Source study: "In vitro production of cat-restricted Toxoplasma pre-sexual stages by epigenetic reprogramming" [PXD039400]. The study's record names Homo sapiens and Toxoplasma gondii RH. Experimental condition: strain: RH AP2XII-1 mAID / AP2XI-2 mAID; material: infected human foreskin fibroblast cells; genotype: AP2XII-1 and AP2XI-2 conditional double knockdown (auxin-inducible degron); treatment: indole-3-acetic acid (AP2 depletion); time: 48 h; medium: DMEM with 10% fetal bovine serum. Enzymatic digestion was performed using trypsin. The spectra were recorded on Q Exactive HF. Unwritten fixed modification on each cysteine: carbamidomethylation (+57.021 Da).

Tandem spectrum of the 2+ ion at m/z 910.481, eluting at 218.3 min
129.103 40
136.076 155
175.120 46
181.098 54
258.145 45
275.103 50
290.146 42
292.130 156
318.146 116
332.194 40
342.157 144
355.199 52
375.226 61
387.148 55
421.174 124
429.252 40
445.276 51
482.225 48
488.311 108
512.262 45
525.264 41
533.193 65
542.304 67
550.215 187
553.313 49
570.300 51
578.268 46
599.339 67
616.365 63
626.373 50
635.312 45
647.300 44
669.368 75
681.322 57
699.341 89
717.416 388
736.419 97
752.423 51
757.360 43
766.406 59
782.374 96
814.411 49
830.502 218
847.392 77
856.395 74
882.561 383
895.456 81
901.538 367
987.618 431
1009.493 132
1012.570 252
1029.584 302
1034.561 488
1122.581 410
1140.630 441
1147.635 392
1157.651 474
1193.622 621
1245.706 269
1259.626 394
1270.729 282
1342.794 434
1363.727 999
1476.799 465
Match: YQEEIQQAITQLVEK (confidence 99%)
Modifications: none; Monoisotopic mass: 1818.9363 Da; Matched intensity: 34%; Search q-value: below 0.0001; Order not fixed by the main ion series: Y1-Q2, V13-K15
Peaks accounted for: 129.10 = y1-H2O; 136.08 = imm. Y; 258.15 = y2-H2O; 275.10 = b2-NH3; 292.13 = b2; 375.23 = y3; 421.17 = b3; 488.31 = y4; 533.19 = b4-NH3; 550.22 = b4; 599.34 = y5-NH3; 616.37 = y5; 717.42 = y6; 830.50 = y7; 901.54 = y8; 1012.57 = y9-NH3; 1029.58 = y9; 1140.63 = y10-NH3; 1157.65 = y10; 1270.73 = y11